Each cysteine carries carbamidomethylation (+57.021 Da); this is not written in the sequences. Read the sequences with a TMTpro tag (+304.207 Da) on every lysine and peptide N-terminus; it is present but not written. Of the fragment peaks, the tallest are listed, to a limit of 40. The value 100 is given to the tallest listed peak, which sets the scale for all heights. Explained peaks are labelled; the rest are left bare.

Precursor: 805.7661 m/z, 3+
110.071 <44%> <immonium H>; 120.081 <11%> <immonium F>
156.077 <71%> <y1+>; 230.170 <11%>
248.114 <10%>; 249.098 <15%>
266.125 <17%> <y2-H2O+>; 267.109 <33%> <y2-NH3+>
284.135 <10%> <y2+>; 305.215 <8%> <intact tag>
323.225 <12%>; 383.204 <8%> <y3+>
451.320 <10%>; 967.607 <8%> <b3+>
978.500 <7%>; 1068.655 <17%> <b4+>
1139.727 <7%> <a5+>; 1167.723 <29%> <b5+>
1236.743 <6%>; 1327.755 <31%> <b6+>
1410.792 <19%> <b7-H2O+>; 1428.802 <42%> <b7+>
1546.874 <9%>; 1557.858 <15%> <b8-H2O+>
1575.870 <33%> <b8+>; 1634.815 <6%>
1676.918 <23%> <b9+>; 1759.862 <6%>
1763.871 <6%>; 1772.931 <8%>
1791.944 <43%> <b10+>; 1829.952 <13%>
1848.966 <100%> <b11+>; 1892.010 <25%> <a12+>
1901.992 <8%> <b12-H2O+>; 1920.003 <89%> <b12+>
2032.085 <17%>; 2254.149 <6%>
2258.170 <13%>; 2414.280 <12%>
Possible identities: {"KTETVCTFTDGALVQH": "firm"}
Mods: only the fixed ones
Mass error: +0.2 ppm
Explained intensity: 81%
Bonds covered: 13 of 15
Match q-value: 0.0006
Cleavage: one end was not made by the enzyme
Stretches of unproven order: K1-E3

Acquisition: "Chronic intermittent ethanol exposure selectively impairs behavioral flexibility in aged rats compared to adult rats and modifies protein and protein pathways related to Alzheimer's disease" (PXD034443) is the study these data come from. Sample organism: Rattus norvegicus. Recorded for this sample: material: hippocampus; time: young adult (8 weeks old at start); tmt mix: ethanol gavage and water gavage rats; fraction: 3. Digestion was done with trypsin. Instrument of acquisition: Q Exactive HF.